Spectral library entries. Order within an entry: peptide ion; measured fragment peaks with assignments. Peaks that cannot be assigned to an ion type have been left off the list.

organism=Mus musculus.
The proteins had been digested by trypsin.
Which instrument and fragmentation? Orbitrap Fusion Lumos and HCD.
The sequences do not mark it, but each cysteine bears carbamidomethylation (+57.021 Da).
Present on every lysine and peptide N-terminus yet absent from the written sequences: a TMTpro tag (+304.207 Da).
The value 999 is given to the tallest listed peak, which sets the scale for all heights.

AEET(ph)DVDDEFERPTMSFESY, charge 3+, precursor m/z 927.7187
(120.081,999) immonium F
(136.076,435) immonium Y
(182.081,935) y_1
(207.113,273) int SF-CO
(235.108,123) int SF
(251.102,129) y_2-H2O
(269.113,728) y_2
(277.118,158) int EF
(305.214,151) tag ion
(376.251,348) b_1
(505.293,410) b_2
(634.335,249) b_3
(717.371,279) b_4-H3PO4
(832.397,468) b_5-H3PO4
(861.889,175) b_12-H3PO4++
(930.374,239) b_5
(1046.491,144) b_7-H3PO4
(1117.493,131) y_9
(1161.517,164) b_8-H3PO4
Confidence: 99%

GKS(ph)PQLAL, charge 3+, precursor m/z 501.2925
(185.128,99) y_2-H2O
(203.139,279) y_2
(305.214,192) tag ion
(362.235,78) b_1
(397.772,101) b_2++
(432.283,824) b_3-H3PO4++
(480.809,133) b_4-H3PO4++
(481.271,144) b_3++
(544.839,999) b_5-H3PO4++
(593.827,906) b_5++
(601.380,133) b_6-H3PO4++
Confidence: 99%

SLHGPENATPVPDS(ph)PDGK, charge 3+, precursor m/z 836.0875
(213.087,160) int PD
(305.214,196) tag ion
(321.698,140) b_3++
(341.145,127) int PEN
(350.209,347) b_4++
(360.714,193) y_4++
(380.085,231) int PDS(ph)
(392.246,340) b_1
(395.225,492) y_5-H3PO4++
(451.320,314) y_1
(452.738,156) y_6-H3PO4++
(463.256,300) b_6++
(505.330,488) b_2
(508.341,999) y_2
(520.278,880) b_7++
(550.253,263) y_7++
(555.796,615) b_8++
(597.315,745) b_9-H2O++
(606.320,161) b_9++
(614.394,394) a_3
(623.368,280) y_3
(642.389,904) b_3
(699.410,412) b_4
(720.420,781) y_4
(789.442,435) y_5-H3PO4
(904.468,165) y_6-H3PO4
(1001.521,615) y_7-H3PO4
(1039.547,215) b_7
(1110.584,194) b_8
(1193.623,166) b_9-H2O
Confidence: 99%